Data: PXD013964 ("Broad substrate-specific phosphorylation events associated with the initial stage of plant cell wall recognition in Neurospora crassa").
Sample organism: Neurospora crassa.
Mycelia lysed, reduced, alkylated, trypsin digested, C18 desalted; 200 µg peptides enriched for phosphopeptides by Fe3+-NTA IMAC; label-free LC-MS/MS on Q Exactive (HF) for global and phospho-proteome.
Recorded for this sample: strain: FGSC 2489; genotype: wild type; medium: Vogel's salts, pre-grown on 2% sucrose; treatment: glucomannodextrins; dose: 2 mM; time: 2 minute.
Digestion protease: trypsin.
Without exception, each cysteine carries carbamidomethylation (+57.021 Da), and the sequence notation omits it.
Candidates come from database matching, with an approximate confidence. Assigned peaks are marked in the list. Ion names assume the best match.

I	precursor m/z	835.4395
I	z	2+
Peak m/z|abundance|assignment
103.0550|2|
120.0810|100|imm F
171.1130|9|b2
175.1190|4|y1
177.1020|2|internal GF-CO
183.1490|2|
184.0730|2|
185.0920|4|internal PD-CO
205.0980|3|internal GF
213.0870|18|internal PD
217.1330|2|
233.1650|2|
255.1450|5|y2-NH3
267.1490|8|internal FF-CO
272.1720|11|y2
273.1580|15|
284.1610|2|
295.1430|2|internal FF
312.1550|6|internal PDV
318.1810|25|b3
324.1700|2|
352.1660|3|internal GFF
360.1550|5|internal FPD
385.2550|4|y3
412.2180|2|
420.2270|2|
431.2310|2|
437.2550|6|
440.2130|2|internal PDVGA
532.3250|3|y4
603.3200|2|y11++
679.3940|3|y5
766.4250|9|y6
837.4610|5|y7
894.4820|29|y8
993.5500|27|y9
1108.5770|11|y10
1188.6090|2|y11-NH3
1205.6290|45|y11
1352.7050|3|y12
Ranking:
* IGFFPDVGASFFLPR (prob. 99%)
Elemental formula: C83H116N18O19; Calculated monoisotopic mass: 1668.8664 Da; Mass error: -1.2 ppm; Backbone bonds with an ion: 13 of 14; Source protein: Small ribosomal subunit protein mS47 (ehd3, Q1K7A4); Taxon: Neurospora crassa; Precursor neutral mass: 1668.864 Da